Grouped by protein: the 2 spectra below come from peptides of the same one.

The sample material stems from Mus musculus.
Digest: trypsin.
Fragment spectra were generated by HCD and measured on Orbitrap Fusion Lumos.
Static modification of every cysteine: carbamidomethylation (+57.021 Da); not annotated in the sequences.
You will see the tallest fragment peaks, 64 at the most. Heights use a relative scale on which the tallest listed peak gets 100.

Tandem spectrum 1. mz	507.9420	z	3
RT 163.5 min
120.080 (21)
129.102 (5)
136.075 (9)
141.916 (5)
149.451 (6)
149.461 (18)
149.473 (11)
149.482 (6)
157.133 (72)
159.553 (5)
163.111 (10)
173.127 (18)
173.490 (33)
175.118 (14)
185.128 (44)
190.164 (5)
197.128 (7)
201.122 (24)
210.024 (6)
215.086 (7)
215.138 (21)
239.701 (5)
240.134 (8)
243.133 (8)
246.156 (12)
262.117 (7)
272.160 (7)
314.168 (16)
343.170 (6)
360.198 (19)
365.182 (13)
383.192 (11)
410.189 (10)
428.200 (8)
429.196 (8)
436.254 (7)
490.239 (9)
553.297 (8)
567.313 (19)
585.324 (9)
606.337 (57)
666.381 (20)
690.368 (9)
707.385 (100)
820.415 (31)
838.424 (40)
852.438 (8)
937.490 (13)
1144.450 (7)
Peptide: ALELGTVMTVFNAR [almost certain, 99%]
Peak assignments: 175.118 y1, 246.156 y2, 360.198 y3, 606.337 y5, 707.385 y6, 838.424 y7, 937.490 y8, 185.128 b2, 314.168 b3, 585.324 b6, 343.170 y3-NH3, 490.239 y4-NH3, 820.415 y7-H2O, 567.313 b6-H2O, 666.381 b7-H2O, 157.133 a2, 173.127 int TV-CO, 201.122 int TV, 215.138 int LE-CO, 243.133 int LE, 262.117 int FN, 272.160 int LGT, 120.080 F immonium

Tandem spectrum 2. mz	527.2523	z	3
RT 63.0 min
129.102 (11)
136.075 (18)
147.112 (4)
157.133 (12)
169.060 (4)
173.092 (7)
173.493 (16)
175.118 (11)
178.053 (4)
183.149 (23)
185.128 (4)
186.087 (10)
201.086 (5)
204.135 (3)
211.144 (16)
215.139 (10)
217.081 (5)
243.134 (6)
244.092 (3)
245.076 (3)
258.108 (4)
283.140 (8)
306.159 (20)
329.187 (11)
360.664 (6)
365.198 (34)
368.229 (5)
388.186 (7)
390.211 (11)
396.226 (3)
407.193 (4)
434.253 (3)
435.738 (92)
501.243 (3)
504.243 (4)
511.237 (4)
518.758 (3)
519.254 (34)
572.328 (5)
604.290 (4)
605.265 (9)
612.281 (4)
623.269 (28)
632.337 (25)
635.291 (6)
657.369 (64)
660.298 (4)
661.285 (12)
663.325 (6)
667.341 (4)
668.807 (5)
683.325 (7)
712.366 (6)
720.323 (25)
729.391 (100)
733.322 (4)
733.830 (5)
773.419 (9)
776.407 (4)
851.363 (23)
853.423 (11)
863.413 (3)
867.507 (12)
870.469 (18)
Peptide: SEKYDPMPLESQR [almost certain, 99%]
Peak assignments: 175.118 y1, 390.211 y3, 519.254 y4, 632.337 y5, 729.391 y6, 365.198 y6 2+, 217.081 b2, 173.092 b3 2+, 623.269 b5, 720.323 b6, 360.664 b6 2+, 851.363 b7, 501.243 y4-H2O, 712.366 y6-NH3, 605.265 b5-H2O, 183.149 int PL-CO, 211.144 int PL, 215.139 int LE-CO, 243.134 int LE, 407.193 int KYD, 504.243 int KYDP, 136.075 Y immonium

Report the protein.
1-phosphatidylinositol 4,5-bisphosphate phosphodiesterase gamma-2 (Plcg2, Q8CIH5).

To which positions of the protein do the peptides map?
ALELGTVMTVFNAR (21-34), SEKYDPMPLESQR (1045-1057).

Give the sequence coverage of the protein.
27/1265 residues (2%).